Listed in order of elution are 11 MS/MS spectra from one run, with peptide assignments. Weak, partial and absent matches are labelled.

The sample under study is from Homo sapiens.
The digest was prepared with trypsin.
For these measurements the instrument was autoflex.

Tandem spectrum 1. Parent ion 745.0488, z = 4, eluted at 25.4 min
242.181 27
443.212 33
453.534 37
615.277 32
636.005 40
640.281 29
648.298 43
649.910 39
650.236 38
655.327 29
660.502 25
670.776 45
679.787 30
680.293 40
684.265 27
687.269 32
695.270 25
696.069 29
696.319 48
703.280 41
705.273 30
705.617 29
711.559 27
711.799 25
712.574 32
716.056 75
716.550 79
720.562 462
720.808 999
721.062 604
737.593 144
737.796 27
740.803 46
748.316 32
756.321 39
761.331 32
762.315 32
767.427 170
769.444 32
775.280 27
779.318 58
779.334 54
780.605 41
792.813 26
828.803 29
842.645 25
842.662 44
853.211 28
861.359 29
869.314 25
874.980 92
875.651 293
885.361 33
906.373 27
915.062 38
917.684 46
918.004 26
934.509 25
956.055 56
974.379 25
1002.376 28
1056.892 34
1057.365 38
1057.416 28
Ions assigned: 756.321 is y6, 615.277 is y10^2, 679.787 is y11^2 +E, 453.534 is y11^3, 1057.365 is y16^2, 737.593 is y17^3 +P, 780.605 is y18^3 +E, 842.645 is y20^3 +GE, 874.980 is y21^3 +P, 917.684 is y22^3 +K, 767.427 is b7, 1056.892 is y17-H3PO4^2, 761.331 is b13-H3PO4^2, 720.562 is p-H3PO4^4, 740.803 is p-NH3^4, 680.293 is y11^2 M+1, 720.808 is p-H3PO4^4 M+1, 721.062 is p-H3PO4^4 M+2
Proposed peptides:
#1 LLKPGEEPS[+79.9663]EYT[+79.9663]DEEDTKDHNKQD 0.35
#2 LLKPGEEPS[+79.9663]EY[+79.9663]TDEEDTKDHNKQD 0.35
#3 LLKPGEEPSEY[+79.9663]T[+79.9663]DEEDTKDHNKQD 0.10
#4 LLKPGEEPS[+79.9663]EYTDEEDT[+79.9663]KDHNKQD 0.05
Too few site-determining ions to place the modification firmly.
Organism: Homo sapiens
Measured neutral mass: 2976.166 Da

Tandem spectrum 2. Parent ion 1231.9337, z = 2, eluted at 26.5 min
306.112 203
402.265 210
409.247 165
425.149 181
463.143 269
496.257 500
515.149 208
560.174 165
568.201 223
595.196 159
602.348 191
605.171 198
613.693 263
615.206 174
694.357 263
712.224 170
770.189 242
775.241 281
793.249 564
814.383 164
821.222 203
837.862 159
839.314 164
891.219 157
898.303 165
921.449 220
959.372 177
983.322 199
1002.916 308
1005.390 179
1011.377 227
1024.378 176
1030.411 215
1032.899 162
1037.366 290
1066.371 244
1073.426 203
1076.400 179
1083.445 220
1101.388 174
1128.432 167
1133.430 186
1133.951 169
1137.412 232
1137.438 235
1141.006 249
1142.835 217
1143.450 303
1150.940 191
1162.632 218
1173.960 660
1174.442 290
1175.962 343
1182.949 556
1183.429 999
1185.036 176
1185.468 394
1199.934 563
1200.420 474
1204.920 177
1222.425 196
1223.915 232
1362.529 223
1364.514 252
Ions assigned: 496.257 is y4, 694.357 is y6 +PT, 1362.529 is y11, 1174.442 is y19^2, 463.143 is b4, 891.219 is b7 +C[+57.0215]S[+79.9663]T, 605.171 is b5-H2O, 793.249 is b7-H3PO4, 306.112 is a3, 1182.949 is p-H3PO4^2, 1199.934 is p-CH4SO^2
Proposed peptides:
#1 DM[+15.9949]AEC[+57.0215]S[+79.9663]TPLPEDC[+57.0215]S[+79.9663]PTHSPR 0.50
#2 DM[+15.9949]AEC[+57.0215]ST[+79.9663]PLPEDC[+57.0215]S[+79.9663]PTHSPR 0.35
Too few site-determining ions to place the modification firmly.
Organism: Homo sapiens
Measured neutral mass: 2461.853 Da

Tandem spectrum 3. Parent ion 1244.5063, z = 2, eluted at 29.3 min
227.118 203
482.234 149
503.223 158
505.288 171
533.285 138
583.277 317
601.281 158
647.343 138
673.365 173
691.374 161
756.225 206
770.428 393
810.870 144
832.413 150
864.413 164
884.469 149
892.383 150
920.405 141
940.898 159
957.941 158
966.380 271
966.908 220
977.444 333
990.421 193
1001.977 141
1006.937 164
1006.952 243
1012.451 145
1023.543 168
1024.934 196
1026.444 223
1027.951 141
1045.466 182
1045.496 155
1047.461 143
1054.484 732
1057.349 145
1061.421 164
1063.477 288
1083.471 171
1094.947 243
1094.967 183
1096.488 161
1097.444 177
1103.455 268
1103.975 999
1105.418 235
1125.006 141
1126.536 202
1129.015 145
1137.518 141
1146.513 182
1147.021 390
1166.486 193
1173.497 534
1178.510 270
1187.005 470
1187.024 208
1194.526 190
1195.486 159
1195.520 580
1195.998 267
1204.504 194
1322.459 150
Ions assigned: 227.118 is y2 +AH, 583.277 is y6, 1063.477 is y21^2, 1061.421 is b9, 957.941 is y19-NH3^2, 1054.484 is y21-H2O^2, 1195.520 is p-H3PO4^2
Proposed peptides:
#1 T[+79.9663]T[+79.9663]PPPGRPPAPSSEEEDGEAVAH 0.25
#2 T[+79.9663]TPPPGRPPAPSS[+79.9663]EEEDGEAVAH 0.10
#3 T[+79.9663]TPPPGRPPAPS[+79.9663]SEEEDGEAVAH 0.10
#4 DPY[+79.9663]C[+57.0215]AWDGSAC[+57.0215]SRYFPTAKR 0.05
Measured neutral mass: 2486.998 Da

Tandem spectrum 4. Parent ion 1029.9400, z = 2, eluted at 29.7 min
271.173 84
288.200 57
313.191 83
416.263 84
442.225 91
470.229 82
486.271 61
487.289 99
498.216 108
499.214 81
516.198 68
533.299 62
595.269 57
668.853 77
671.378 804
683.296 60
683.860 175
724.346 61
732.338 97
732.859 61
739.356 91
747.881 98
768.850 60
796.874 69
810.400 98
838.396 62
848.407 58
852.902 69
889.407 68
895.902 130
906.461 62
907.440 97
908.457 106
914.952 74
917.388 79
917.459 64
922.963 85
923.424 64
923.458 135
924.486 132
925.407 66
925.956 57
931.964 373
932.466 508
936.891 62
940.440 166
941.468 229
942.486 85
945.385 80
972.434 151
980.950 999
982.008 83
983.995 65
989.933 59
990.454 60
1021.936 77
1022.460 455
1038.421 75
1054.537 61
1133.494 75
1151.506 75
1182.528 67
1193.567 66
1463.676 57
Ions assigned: 288.200 is y2 +LR, 416.263 is y3 +Q, 487.289 is y4 +A, 671.378 is y6 +PS, 838.396 is y7 +S[+79.9663], 925.407 is y8 +S, 1022.460 is y9 +P, 1151.506 is y10 +E, 1463.676 is y13 +PSK, 732.338 is y13^2, 796.874 is y14^2 +E, 271.173 is y2-NH3, 924.486 is y9-H3PO4, 1133.494 is y10-H2O, 747.881 is y14-H3PO4^2, 895.902 is y16-H3PO4^2, 498.216 is b5-H3PO4, 595.269 is b6-H3PO4, 810.400 is b8-H3PO4, 470.229 is b9-H3PO4^2, 980.950 is p-H3PO4^2, 442.225 is int(EPSK)
Proposed peptides:
#1 LGS[+79.9663]EEPSKEPSS[+79.9663]PSAQLR 0.90
#2 LGS[+79.9663]EEPSKEPS[+79.9663]SPSAQLR 0.10
Too few site-determining ions to place the modification firmly.
Modified residues: phosphorylation on S3 and phosphorylation on S12
Chemical formula: C79H133N23O37P2
Calculated monoisotopic mass: 2057.8708 Da
Organism: Homo sapiens
Measured neutral mass: 2057.865 Da

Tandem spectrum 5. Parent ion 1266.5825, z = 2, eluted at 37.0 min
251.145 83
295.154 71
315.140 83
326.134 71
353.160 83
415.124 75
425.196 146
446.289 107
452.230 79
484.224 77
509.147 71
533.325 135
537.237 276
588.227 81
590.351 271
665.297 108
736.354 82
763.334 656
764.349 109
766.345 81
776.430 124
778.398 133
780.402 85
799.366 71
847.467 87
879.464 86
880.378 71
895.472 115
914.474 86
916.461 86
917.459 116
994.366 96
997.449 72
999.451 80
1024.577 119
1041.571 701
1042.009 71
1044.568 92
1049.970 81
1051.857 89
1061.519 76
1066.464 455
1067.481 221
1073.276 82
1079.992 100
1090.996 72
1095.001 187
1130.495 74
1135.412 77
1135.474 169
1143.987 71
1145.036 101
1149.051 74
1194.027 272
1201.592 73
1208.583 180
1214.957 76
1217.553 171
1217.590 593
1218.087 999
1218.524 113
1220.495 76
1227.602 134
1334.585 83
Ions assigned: 446.289 is y4, 533.325 is y5 +S, 590.351 is y6 +G, 776.430 is y7 +W, 847.467 is y8 +A, 1041.571 is y10 +PP, 353.160 is b3 +HSQ, 537.237 is b5 +PS, 763.334 is b7 +PE, 997.449 is b9 +PH, 1143.987 is b21^2, 1149.051 is y22-H3PO4^2, 1066.464 is b10-H3PO4, 1095.001 is b21-H3PO4^2, 1135.474 is b21-NH3^2, 1217.590 is p-H3PO4^2, 452.230 is int(PPAW), 1218.087 is p-H3PO4^2 M+1
Proposed peptides:
#1 HSQPSPEPHS[+79.9663]PTEPPAWGSSIVK 0.85
#2 HSQPSPEPHSPT[+79.9663]EPPAWGSSIVK 0.10
Too few site-determining ions to place the modification firmly.
Modified residues: phosphorylation on S10
Chemical formula: C109H163N30O38P
Calculated monoisotopic mass: 2531.1482 Da
Organism: Homo sapiens
Measured neutral mass: 2531.150 Da

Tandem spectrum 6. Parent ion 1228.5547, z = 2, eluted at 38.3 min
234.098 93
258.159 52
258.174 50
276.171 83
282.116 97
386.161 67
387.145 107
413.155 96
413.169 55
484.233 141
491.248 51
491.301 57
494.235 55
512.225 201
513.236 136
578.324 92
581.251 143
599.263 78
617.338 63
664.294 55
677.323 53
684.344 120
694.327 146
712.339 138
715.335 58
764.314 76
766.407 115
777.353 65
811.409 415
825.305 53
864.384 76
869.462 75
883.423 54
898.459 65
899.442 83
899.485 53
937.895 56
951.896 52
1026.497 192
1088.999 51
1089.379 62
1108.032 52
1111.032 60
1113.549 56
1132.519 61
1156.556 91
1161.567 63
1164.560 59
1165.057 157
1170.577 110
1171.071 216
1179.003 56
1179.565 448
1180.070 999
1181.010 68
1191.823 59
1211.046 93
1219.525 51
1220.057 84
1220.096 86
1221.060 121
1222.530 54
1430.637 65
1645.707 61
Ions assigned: 777.353 is y6, 864.384 is y7 +S, 1430.637 is y13, 1645.707 is y16 +SGA, 282.116 is b3 +HGS, 413.155 is b4 +M, 512.225 is b5 +V, 599.263 is b6 +S, 712.339 is b7 +L, 811.409 is b8 +V, 898.459 is b9 +S, 1026.497 is b11 +GA, 1113.549 is b12 +S, 1170.577 is b13 +G, 491.301 is y4-H3PO4, 578.324 is y5-H3PO4, 766.407 is y7-H3PO4, 1111.032 is y23-H3PO4^2, 581.251 is b6-H2O, 694.327 is b7-H2O, 484.233 is a5, 684.344 is a7, 1179.565 is p-H3PO4^2, 1220.057 is p-NH3^2, 276.171 is int(FK), 1180.070 is p-H3PO4^2 M+1
Proposed peptides:
#1 HGSMVSLVSGASGYSATSTSS[+79.9663]FKK 0.80
#2 HGSMVSLVSGASGYSATSTS[+79.9663]SFKK 0.15
Too few site-determining ions to place the modification firmly.
Organism: Homo sapiens
Measured neutral mass: 2455.095 Da

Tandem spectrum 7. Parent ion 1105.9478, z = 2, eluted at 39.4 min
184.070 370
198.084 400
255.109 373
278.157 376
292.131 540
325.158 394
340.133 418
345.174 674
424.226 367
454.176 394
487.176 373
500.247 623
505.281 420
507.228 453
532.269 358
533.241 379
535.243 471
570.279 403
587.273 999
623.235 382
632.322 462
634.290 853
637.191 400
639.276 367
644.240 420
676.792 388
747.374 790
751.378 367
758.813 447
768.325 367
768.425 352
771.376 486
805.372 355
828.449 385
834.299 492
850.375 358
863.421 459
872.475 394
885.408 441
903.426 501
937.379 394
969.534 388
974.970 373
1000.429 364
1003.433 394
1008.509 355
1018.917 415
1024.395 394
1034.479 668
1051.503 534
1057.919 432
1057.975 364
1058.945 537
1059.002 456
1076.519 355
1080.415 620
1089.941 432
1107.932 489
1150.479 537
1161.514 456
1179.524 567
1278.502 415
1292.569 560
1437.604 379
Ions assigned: 634.290 is y5, 747.374 is y6 +L, 345.174 is b4, 587.273 is b6 +NQ, 903.426 is y8-H3PO4, 1179.524 is y10-H3PO4
Proposed peptides:
#1 SVASNQSEMEFS[+79.9663]SLQDM[+15.9949]PK 0.50
#2 SVASNQSEMEFSS[+79.9663]LQDM[+15.9949]PK 0.40
Too few site-determining ions to place the modification firmly.
Organism: Homo sapiens
Measured neutral mass: 2209.881 Da

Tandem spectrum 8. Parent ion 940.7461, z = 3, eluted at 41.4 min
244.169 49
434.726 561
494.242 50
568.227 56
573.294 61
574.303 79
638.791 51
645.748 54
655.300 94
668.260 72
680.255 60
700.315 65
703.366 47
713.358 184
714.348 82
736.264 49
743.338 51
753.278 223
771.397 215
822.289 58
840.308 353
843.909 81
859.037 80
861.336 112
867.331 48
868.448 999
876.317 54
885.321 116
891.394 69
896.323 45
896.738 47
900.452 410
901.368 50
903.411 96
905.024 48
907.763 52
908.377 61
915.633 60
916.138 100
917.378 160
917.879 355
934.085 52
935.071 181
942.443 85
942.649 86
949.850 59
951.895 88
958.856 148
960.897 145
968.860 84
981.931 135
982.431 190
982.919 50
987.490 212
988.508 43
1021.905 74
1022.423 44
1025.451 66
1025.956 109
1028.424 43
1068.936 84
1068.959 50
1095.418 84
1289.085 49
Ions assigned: 244.169 is y2 +PK, 900.452 is y8, 987.490 is y9 +S, 494.242 is y9^2, 713.358 is y13^2, 843.909 is y16^2 +SSS, 917.378 is b18^2, 960.897 is b19^2 +S, 668.260 is b7-H3PO4, 645.748 is b13-H2O^2, 908.377 is b18-H2O^2, 951.895 is b19-H2O^2, 935.071 is p-NH3^3
Proposed peptides:
#1 S[+79.9663]HSESASPSALSSSPNNLSPTGWSQPK 0.55
Measured neutral mass: 2819.216 Da

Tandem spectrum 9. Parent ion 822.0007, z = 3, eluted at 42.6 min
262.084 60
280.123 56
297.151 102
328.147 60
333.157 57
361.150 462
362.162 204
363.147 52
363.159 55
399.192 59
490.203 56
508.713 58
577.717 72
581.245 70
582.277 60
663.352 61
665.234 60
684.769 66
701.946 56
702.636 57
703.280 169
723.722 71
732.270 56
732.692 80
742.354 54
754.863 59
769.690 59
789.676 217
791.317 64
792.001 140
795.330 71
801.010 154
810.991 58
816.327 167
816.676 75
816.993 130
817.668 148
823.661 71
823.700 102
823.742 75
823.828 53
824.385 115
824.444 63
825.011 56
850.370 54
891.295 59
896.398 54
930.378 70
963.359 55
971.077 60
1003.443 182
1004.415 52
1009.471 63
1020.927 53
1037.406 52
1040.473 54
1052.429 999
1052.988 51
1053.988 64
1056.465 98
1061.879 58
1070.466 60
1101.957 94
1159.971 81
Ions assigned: 1052.429 is y17^2, 1101.957 is y18^2 +V, 262.084 is b2 +M[+15.9949]N, 361.150 is b3 +V, 930.378 is y15-H2O^2, 1003.443 is y17-H3PO4^2, 1052.988 is y18-H3PO4^2, 333.157 is a3, 816.327 is p-NH3^3
Proposed peptides:
#1 M[+15.9949]NVPETMNEVLDM[+15.9949]S[+79.9663]DDEVRK 0.45
#2 M[+15.9949]NVPETM[+15.9949]NEVLDMS[+79.9663]DDEVRK 0.15
Too few site-determining ions to place the modification firmly.
Measured neutral mass: 2462.980 Da

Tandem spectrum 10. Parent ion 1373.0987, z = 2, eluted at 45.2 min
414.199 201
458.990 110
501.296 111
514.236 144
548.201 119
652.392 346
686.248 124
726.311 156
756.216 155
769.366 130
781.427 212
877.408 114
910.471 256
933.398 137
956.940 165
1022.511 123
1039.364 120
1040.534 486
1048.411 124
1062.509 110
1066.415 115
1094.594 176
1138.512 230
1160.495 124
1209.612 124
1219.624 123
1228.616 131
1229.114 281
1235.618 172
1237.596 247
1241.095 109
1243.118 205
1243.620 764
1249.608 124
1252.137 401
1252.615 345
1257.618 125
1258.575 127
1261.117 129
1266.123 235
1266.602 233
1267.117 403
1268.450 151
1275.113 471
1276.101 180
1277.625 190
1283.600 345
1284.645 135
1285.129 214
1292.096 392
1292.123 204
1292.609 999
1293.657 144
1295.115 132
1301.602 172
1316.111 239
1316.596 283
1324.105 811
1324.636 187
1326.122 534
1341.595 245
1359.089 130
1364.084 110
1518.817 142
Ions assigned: 652.392 is y6, 781.427 is y7 +E, 910.471 is y8 +E, 1094.594 is y10 +AL, 1066.415 is b9-H3PO4, 1324.105 is p-H3PO4^2, 1364.084 is p-H2O^2
Proposed peptides:
#1 RQES[+79.9663]S[+79.9663]SSLEM[+15.9949]PSGVALEEGAHVLR 0.10
#2 RQES[+79.9663]SS[+79.9663]SLEM[+15.9949]PSGVALEEGAHVLR 0.10
#3 RQESS[+79.9663]S[+79.9663]SLEM[+15.9949]PSGVALEEGAHVLR 0.10
#4 RQES[+79.9663]SSS[+79.9663]LEM[+15.9949]PSGVALEEGAHVLR 0.10
Too few site-determining ions to place the modification firmly.
Measured neutral mass: 2744.183 Da

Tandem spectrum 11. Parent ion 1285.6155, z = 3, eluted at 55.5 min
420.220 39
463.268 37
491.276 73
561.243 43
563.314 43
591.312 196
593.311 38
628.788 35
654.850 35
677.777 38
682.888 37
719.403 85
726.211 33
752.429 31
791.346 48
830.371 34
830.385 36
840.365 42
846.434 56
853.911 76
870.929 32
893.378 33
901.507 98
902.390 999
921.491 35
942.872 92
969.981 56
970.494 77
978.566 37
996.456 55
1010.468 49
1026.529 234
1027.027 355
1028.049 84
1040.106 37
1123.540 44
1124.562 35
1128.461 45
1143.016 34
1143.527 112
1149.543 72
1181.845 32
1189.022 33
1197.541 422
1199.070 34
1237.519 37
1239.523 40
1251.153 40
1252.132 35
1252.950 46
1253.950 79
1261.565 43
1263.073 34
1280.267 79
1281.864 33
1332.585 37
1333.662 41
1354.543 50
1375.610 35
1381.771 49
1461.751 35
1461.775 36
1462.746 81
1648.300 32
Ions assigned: 420.220 is y4, 846.434 is y8, 1128.461 is y10 +DS[+79.9663], 1354.543 is y12 +PE, 677.777 is y12^2, 902.390 is y17^2, 1197.541 is y23^2, 1261.565 is y25^2 +GA, 561.243 is b5, 1010.468 is b10, 1123.540 is b11 +L, 1461.751 is b15, 969.981 is b20^2, 1026.529 is b21^2 +L, 1251.153 is b26^2, 628.788 is y12-H3PO4^2, 893.378 is y17-H2O^2, 1189.022 is y23-NH3^2, 463.268 is b5-H3PO4, 1252.950 is p-H3PO4^3, 563.314 is int(PPPSAL), 591.312 is int(PPPDAL), 1027.027 is b21^2 M+1
Proposed peptides:
#1 KPPGT[+79.9663]PPPSALPLGAPPPDALPPGPTPEDS[+79.9663]PSLETGSR 0.85
Modified residues: phosphorylation on T5 and phosphorylation on S30
Chemical formula: C165H262N42O60P2
Calculated monoisotopic mass: 3853.8217 Da
Organism: Homo sapiens
Measured neutral mass: 3853.825 Da